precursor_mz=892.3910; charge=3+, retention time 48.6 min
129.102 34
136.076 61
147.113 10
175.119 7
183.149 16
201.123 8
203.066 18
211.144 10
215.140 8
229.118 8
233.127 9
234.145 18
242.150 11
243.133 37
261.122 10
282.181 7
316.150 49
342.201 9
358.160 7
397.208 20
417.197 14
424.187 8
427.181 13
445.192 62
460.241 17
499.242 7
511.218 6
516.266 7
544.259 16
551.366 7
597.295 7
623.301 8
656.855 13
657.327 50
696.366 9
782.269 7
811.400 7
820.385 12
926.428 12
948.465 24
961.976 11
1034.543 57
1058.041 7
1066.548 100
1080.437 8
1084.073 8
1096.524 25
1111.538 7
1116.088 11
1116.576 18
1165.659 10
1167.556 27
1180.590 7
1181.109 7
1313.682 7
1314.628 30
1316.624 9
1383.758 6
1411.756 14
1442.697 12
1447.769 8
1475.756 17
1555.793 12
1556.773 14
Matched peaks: {"147.113": "y1 +K", "460.241": "y4 +PSE", "623.301": "y5 +Y", "948.465": "y8 +PLD", "1111.538": "y9 +Y", "782.269": "b7", "1080.437": "b10 +INA", "129.102": "y1-18", "417.197": "y7-18^2+", "136.076": "imm Y"}
Likeliest peptide: M(ox)GTM(ox)VDDINAYSYAYPLDYPSEK
Confidence: probable, 90%
Chemical formula: C118H171N25O42S2 | Theoretical neutral mass: 2674.1455 Da | Mass error: +2.1 ppm | Intensity explained: 17% | Observed mass: 2674.151 Da | Order not fixed by the main ion series: M1-D7, I8-A10, Y11-A14, P16-D18, P20-E22
Probably co-isolated: SDLEVPIAIRPTSETVM(ox)YPYYSK/3 at m/z 892.45, with b2 203.066, y2 234.145, b3 316.150, y3 397.208, b4 445.192, b5 544.259, y5 657.327, y6 820.385

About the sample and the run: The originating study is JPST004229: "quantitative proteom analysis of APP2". The biological source of the sample is Arabidopsis thaliana. Digestion protease: trypsin. Fragmentation: HCD; instrument: Orbitrap Exploris 480.